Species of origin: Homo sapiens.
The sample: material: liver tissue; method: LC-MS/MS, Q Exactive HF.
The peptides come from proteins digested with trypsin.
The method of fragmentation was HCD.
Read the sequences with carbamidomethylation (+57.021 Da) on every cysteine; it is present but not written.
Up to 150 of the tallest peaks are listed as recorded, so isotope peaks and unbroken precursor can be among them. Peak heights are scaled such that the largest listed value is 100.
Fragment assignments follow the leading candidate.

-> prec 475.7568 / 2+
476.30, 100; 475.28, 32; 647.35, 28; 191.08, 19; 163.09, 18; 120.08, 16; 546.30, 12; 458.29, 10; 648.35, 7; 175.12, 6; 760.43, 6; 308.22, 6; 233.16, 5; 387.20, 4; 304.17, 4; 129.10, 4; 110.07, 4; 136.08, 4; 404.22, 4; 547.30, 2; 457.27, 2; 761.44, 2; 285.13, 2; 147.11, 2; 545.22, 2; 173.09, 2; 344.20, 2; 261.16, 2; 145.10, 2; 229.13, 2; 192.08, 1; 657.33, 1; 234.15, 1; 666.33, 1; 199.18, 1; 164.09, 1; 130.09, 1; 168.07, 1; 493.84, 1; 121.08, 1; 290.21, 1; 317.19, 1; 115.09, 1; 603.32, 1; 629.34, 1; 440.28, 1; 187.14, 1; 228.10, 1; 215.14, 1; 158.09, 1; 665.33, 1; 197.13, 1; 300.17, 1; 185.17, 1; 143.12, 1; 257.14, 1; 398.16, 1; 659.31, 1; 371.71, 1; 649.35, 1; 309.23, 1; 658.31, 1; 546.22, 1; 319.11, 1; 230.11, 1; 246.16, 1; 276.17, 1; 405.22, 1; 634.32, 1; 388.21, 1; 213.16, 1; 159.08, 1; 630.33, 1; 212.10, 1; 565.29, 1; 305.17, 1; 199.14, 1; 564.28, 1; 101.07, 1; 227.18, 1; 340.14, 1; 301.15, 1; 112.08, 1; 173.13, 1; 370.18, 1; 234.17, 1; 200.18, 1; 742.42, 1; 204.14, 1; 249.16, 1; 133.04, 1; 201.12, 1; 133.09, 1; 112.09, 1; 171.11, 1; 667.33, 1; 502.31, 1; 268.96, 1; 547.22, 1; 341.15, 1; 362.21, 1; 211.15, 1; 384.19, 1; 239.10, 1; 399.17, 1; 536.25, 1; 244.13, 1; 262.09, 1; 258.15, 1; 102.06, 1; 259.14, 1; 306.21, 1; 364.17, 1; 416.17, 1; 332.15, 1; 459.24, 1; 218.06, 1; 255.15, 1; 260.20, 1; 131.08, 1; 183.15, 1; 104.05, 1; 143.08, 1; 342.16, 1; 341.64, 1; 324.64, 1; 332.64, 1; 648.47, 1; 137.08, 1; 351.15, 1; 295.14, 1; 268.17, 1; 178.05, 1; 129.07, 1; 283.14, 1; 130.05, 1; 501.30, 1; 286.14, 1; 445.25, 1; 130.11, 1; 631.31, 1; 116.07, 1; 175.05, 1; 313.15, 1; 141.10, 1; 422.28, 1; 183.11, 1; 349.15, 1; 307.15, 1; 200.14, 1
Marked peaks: 175.12 -> y1, 246.16 -> y2, 317.19 -> y3, 404.22 -> y4, 546.30 -> y6, 647.35 -> y7, 760.43 -> y8, 191.08 -> b1, 304.17 -> b2, 405.22 -> b3, 634.32 -> b6, 158.09 -> y1-NH3, 229.13 -> y2-NH3, 300.17 -> y3-NH3, 629.34 -> y7-H2O, 630.33 -> y7-NH3, 742.42 -> y8-H2O, 371.71 -> y8-H2O 2+, 387.20 -> b3-H2O, 163.09 -> a1, 276.17 -> a2, 115.09 -> int(AA-CO), 131.08 -> int(AS-CO), 143.08 -> int(AA), 145.10 -> int(TA-CO), 159.08 -> int(AS), 173.09 -> int(TA), 187.14 -> int(IT-CO), 197.13 -> int(IT-H2O), 212.10 -> int(AAS-H2O), 215.14 -> int(IT), 230.11 -> int(AAS), 244.13 -> int(TAA), 112.09 -> imm(R-NH3), 120.08 -> imm(F), 121.08 -> imm(F) M+1, 164.09 -> a1 M+1, 192.08 -> b1 M+1, 305.17 -> b2 M+1, 388.21 -> b3-H2O M+1, 547.30 -> y6 M+1, 648.35 -> y7 M+1, 649.35 -> y7 M+2, 761.44 -> y8 M+1
Peptide call: [Carbamyl]-FITAASAAR, 99%
Calculated mass: 949.4981 Da; Intensity explained: 41%; Protein's organism: Homo sapiens; Residues the ladder does not order: none
Further peaks fit a co-eluting peptide: HFMELVTCGLSK/3 at m/z 474.57, with 147.11 -> y1, 234.15 -> y2, 285.13 -> b2, 416.17 -> b3, 545.22 -> b4, 564.28 -> y5, 665.33 -> y6